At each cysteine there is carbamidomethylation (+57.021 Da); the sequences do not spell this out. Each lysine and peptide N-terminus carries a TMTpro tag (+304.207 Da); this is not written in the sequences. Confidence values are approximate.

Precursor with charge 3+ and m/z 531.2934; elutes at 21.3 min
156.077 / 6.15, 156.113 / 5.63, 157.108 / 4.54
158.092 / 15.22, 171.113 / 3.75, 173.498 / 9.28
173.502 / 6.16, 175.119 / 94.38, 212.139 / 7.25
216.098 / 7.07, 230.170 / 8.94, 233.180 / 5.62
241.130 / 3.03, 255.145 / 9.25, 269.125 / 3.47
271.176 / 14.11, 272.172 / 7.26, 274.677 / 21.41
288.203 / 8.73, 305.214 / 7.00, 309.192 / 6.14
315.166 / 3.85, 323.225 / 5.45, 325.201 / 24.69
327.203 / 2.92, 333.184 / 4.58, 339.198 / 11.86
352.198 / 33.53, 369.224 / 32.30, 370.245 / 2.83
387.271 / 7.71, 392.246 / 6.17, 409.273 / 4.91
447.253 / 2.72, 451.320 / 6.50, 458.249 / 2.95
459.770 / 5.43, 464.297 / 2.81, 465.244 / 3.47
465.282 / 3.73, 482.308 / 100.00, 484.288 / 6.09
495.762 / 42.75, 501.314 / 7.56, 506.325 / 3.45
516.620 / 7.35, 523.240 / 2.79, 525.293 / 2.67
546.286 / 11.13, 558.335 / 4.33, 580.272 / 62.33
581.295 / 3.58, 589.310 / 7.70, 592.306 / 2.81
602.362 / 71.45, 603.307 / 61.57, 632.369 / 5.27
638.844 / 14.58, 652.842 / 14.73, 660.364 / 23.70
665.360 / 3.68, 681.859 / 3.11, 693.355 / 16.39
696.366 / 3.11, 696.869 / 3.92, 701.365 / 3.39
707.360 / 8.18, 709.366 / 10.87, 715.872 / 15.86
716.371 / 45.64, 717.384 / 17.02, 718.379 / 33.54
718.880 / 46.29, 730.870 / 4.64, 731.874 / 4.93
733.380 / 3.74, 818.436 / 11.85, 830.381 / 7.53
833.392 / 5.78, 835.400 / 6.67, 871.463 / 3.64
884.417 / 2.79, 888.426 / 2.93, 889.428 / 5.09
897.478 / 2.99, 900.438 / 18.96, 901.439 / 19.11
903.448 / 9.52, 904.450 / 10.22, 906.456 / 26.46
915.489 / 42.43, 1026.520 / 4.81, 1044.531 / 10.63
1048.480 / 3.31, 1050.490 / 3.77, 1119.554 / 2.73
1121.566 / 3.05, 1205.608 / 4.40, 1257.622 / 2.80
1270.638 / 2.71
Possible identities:
* SREPTDTNVLR | firm
Molecular formula: C60[13C]7H115N19[15N]2O23; Monoisotopic mass: 1590.8650 Da; Error: -4.2 ppm; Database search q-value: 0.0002; Order taken from the database: none
Fragment assignments:
| m/z | ion |
|---|---|
| 175.119 | y1+ |
| 602.362 | y5+ |
| 603.307 | b8++ |
| 495.762 | b6++ |
| 915.489 | y8+ |
| 660.364 | b3-NH3+ |
| 274.677 | b2++ |
| 717.384 | y6+ |
| 158.092 | y1-NH3+ |
| 652.842 | b9++ |
| 271.176 | y2-NH3+ |
| 339.198 | b3++ |
| 818.436 | y7+ |
| 546.286 | b7++ |
| 1044.531 | y9+ |
| 288.203 | y2+ |
| 387.271 | y3+ |
| 501.314 | y4+ |
| 305.214 | tag ion |
| 392.246 | b1+ |
| 484.288 | y4-NH3+ |
| 1026.520 | y9-H2O+ |
| 157.108 | y1-H2O+ |
| 1205.608 | b8+ |
| 315.166 | internal TNV |
| 897.478 | y8-H2O+ |
| 458.249 | y8++ |
| 327.203 | internal NVL |
| 370.245 | y3-NH3+ |
| 592.306 | y10-NH3++ |
| 525.293 | precursor-H2O+++ |

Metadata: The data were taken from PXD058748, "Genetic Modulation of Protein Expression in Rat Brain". The sample was sourced from Rattus norvegicus. The proteins had been digested by trypsin. For these measurements the instrument was Orbitrap Fusion and fragmentation was done by HCD.